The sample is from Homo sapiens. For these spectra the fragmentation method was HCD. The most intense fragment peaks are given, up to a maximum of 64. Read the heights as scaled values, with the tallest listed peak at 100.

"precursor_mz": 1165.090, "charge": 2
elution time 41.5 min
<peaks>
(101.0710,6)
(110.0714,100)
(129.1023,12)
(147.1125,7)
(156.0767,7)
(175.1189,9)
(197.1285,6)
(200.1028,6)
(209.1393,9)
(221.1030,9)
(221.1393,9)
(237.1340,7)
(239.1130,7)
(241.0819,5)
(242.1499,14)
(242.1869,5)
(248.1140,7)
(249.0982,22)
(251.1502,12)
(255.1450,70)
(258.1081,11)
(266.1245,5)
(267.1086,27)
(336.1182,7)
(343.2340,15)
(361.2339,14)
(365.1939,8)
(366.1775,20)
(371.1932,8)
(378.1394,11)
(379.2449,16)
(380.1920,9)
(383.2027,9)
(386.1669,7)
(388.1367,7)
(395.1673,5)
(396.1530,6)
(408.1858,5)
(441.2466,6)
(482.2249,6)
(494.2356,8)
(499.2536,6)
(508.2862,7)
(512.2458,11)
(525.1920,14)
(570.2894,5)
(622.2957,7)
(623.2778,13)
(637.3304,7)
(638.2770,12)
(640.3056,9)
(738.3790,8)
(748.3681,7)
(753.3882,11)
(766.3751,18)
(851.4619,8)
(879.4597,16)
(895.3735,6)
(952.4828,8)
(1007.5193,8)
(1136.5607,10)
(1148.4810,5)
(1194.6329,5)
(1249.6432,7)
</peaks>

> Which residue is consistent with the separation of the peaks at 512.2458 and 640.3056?
The gap equals 128.0598 and corresponds to glutamine (Q), which has a residue mass of 128.0586.

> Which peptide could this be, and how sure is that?
KLHEEEIQELQAQIQEQHV
Confidence: confident
Not ruled out: none close

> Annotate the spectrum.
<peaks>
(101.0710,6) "imm(Q)"
(110.0714,100) "imm(H)"
(129.1023,12) "n/a"
(147.1125,7) "n/a"
(156.0767,7) "n/a"
(175.1189,9) "n/a"
(197.1285,6) "n/a"
(200.1028,6) "int. QA"
(209.1393,9) "n/a"
(221.1030,9) "n/a"
(221.1393,9) "n/a"
(237.1340,7) "y2-H2O"
(239.1130,7) "int. HE-CO"
(241.0819,5) "n/a"
(242.1499,14) "int. IQ"
(242.1869,5) "b2"
(248.1140,7) "n/a"
(249.0982,22) "int. HE-H2O"
(251.1502,12) "int. LH"
(255.1450,70) "y2"
(258.1081,11) "int. QE"
(266.1245,5) "int. QH"
(267.1086,27) "int. HE"
(336.1182,7) "n/a"
(343.2340,15) "n/a"
(361.2339,14) "b3-H2O"
(365.1939,8) "y3-H2O"
(366.1775,20) "y3-NH3"
(371.1932,8) "int. EIQ"
(378.1394,11) "int. HEE-H2O"
(379.2449,16) "b3"
(380.1920,9) "int. LHE"
(383.2027,9) "y3"
(386.1669,7) "int. QEQ"
(388.1367,7) "int. EEE"
(395.1673,5) "int. EQH"
(396.1530,6) "int. HEE"
(408.1858,5) "n/a"
(441.2466,6) "int. LQAQ"
(482.2249,6) "n/a"
(494.2356,8) "y4-H2O"
(499.2536,6) "int. QELQ"
(508.2862,7) "b4"
(512.2458,11) "y4"
(525.1920,14) "int. HEEE"
(570.2894,5) "n/a"
(622.2957,7) "y5-H2O"
(623.2778,13) "y5-NH3"
(637.3304,7) "b5"
(638.2770,12) "n/a"
(640.3056,9) "y5"
(738.3790,8) "a6"
(748.3681,7) "b6-H2O"
(753.3882,11) "y6"
(766.3751,18) "b6"
(851.4619,8) "a7"
(879.4597,16) "b7"
(895.3735,6) "n/a"
(952.4828,8) "y8"
(1007.5193,8) "b8"
(1136.5607,10) "b9"
(1148.4810,5) "n/a"
(1194.6329,5) "n/a"
(1249.6432,7) "b10"
</peaks>